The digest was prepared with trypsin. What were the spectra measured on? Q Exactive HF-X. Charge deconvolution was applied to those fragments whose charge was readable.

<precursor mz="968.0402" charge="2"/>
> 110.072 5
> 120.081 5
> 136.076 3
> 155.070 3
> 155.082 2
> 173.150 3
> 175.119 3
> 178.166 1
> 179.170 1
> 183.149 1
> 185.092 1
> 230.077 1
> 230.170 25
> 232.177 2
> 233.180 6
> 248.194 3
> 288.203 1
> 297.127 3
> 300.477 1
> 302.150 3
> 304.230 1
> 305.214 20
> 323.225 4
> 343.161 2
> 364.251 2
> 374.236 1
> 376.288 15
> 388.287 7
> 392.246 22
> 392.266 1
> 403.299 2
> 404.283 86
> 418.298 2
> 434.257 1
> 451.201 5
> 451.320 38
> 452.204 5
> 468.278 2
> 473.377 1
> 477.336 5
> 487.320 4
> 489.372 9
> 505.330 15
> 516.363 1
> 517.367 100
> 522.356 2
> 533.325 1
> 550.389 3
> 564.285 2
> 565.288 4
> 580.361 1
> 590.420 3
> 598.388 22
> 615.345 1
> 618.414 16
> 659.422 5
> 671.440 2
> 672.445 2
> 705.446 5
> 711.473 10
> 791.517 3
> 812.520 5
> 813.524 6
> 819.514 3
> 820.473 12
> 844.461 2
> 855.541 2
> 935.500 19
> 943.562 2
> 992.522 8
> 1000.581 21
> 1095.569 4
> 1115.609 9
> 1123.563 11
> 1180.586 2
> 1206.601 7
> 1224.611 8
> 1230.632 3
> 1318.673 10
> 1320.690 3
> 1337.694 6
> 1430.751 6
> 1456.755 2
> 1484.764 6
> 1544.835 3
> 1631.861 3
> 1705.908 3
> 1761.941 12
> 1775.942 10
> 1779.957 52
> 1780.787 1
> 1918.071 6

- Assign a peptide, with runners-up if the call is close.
  1) [+304.2071]-SILSDDGMTLFK[+304.2071] [99%]

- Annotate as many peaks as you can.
  y1: 451.320
y2: 598.388
b1: 392.246
y6: 1000.581
cleaved tag: 305.214
b6: 935.500
b3: 618.414
b2: 505.330
b5: 820.473
b8: 1123.563
y3: 711.473
y7: 1115.609
b9: 1224.611
b7: 992.522
b9-H2O: 1206.601
b10: 1337.694
y10: 1430.751
b11: 1484.764
a2: 477.336
y4: 812.520
b4: 705.446
Imm-F: 120.081
a8: 1095.569
b2-H2O: 487.320
y8: 1230.632
a3: 590.420
y5: 943.562
a1: 364.251

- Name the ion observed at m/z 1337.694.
  It is b10 at m/z 1337.694: the first 10 residues (SILSDDGMTL), charge 1+.

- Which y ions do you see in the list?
  y1, y2, y3, y4, y5, y6, y7, y8 and y10.

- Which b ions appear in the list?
  b1, b2, b3, b4, b5, b6, b7, b8, b9, b10 and b11.